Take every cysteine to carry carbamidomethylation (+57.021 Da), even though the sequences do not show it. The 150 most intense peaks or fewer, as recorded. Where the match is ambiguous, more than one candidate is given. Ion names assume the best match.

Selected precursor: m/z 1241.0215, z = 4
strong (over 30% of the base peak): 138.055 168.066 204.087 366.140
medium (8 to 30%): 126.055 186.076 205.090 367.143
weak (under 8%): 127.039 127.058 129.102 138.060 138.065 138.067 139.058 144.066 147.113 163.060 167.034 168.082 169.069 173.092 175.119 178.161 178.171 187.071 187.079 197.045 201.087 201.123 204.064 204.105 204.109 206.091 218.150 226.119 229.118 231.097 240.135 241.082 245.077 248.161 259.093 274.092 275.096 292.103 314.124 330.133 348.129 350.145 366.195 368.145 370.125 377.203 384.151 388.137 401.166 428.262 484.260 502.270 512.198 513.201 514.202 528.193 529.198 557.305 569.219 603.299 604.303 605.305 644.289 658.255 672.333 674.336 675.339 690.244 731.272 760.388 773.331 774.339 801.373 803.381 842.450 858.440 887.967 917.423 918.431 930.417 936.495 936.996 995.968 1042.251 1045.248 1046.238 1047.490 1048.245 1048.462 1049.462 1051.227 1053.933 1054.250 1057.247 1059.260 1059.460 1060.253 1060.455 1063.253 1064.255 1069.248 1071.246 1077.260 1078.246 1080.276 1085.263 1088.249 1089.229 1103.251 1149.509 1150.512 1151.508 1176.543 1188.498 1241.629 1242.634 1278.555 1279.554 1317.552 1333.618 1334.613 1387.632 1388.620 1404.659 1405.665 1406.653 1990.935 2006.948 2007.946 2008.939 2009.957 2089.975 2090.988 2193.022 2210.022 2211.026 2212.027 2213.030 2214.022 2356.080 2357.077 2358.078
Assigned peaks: 603.299 y5 | 674.336 y6 | 917.423 y8 | 1048.462 y9 | 1149.509 y10 | 129.102 y1-H2O | 138.055 ox HexNAc fragment | 144.066 ox HexNAc fragment | 168.066 ox HexNAc-2H2O | 186.076 ox HexNAc-H2O | 204.087 ox HexNAc | 366.140 ox HexHexNAc | 512.198 ox HexHexNAcFuc | 528.193 ox Hex2HexNAc | 2006.948 Y0 | 2210.022 Y1 | 173.092 int. EA-CO | 201.087 int. EA | 201.123 int. IS | 231.097 int. ET | 241.082 int. EE-H2O | 259.093 int. EE | 169.069 ox HexNAc-2H2O M+1 | 187.079 ox HexNAc-H2O M+1 | 205.090 ox HexNAc M+1 | 206.091 ox HexNAc M+2 | 367.143 ox HexHexNAc M+1 | 368.145 ox HexHexNAc M+2 | 513.201 ox HexHexNAcFuc M+1 | 514.202 ox HexHexNAcFuc M+2 | 529.198 ox Hex2HexNAc M+1 | 604.303 y5 M+1 | 605.305 y5 M+2 | 675.339 y6 M+1 | 918.431 y8 M+1 | 1049.462 y9 M+1 | 1150.512 y10 M+1 | 1151.508 y10 M+2 | 2007.946 Y0 M+1 | 2008.939 Y0 M+2 | 2009.957 Y0 M+3 | 2211.026 Y1 M+1 | 2212.027 Y1 M+2 | 2213.030 Y1 M+3
Best candidate: AVISMLNETMNEAPEETK carrying about 2953 Da of N-glycan of unsettled composition, taking the precursor as the M+1 isotope peak, probability 90%

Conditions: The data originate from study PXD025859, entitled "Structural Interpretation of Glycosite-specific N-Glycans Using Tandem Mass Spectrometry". The study develops StrucGP, an algorithm for interpreting site-specific N-glycan structures on intact glycopeptides from tandem mass spectra. Intact glycopeptides from mouse brain, Drosophila cells and a mixture of four standard glycoproteins were analysed, using different combinations of desalting and enrichment columns and exoglycosidase digestions (sialidase, fucosidase, hexosaminidase, galactosidase) to validate the structure assignments. The digest was prepared with trypsin. Fragment spectra were generated by HCD and measured on Orbitrap Fusion Lumos.